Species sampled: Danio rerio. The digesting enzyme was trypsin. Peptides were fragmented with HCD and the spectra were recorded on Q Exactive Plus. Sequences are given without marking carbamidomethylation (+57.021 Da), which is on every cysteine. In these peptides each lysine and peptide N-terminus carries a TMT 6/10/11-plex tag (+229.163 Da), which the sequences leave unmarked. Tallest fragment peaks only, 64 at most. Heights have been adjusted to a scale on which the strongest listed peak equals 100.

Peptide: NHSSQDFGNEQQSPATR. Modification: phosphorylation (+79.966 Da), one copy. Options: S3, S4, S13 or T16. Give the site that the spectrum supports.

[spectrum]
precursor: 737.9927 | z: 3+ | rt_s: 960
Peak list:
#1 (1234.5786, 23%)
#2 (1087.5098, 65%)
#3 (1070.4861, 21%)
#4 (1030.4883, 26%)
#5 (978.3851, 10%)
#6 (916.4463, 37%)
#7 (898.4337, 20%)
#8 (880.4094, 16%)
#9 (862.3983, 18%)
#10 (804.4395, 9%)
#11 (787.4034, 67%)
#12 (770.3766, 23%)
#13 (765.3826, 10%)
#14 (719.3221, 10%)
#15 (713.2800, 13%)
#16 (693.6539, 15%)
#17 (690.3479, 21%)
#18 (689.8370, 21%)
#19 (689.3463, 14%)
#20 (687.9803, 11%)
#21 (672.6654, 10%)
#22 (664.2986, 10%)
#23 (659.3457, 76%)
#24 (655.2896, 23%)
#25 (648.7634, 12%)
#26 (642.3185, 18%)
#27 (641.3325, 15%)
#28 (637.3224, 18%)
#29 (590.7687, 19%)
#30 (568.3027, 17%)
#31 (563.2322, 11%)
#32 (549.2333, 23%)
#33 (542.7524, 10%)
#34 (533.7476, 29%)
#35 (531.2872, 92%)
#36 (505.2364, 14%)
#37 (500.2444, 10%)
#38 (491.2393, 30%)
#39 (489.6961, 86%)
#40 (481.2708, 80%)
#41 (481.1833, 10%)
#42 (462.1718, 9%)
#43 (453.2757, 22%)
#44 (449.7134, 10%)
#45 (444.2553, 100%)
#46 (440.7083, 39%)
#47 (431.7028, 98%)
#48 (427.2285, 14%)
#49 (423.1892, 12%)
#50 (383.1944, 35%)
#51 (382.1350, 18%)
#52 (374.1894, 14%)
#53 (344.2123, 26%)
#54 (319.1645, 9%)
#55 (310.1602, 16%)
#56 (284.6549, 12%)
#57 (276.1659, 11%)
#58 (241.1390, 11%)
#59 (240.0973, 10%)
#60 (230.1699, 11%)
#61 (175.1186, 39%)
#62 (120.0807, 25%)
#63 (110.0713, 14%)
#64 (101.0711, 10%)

The ion evidence from b3(2+) at 284.6549 and b3 at 568.3027 matches a modified S4 and not a modification on S3. A fit to y5 at 531.2872, y6 at 659.3457 and y7 at 787.4034 is obtained with S4 and not with S13. Modification at S4 explains y4 at 444.2553, y5 at 531.2872 and y6 at 659.3457; modification at T16 does not. NHSS[Phospho]QDFGNEQQSPATR, with S4 as the site.

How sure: near certain, 99%
Labelled peaks: 101.0711 imm Q | 110.0713 imm H | 120.0807 imm F | 175.1186 y1 | 230.1699 cleaved tag | 241.1390 b2(2+) | 276.1659 y2 | 284.6549 b3(2+) | 319.1645 b4-98(2+) | 344.2123 b1 | 383.1944 b5-98(2+) | 427.2285 y4-17 | 440.7083 b6-98(2+) | 444.2553 y4 | 453.2757 a2 | 481.1833 b6-17(2+) | 481.2708 b2 | 489.6961 b6(2+) | 531.2872 y5 | 542.7524 b8-98(2+) | 563.2322 b7(2+) | 568.3027 b3 | 637.3224 b4-98 | 641.3325 y6-18 | 642.3185 y6-17 | 648.7634 b9(2+) | 659.3457 y6 | 664.2986 b10-98(2+) | 713.2800 b10(2+) | 765.3826 b5-98 | 770.3766 y7-17 | 787.4034 y7 | 880.4094 b6-98 | 898.4337 y8-18 | 916.4463 y8 | 978.3851 b6 | 1030.4883 y9 | 1070.4861 y10-17 | 1087.5098 y10 | 1234.5786 y11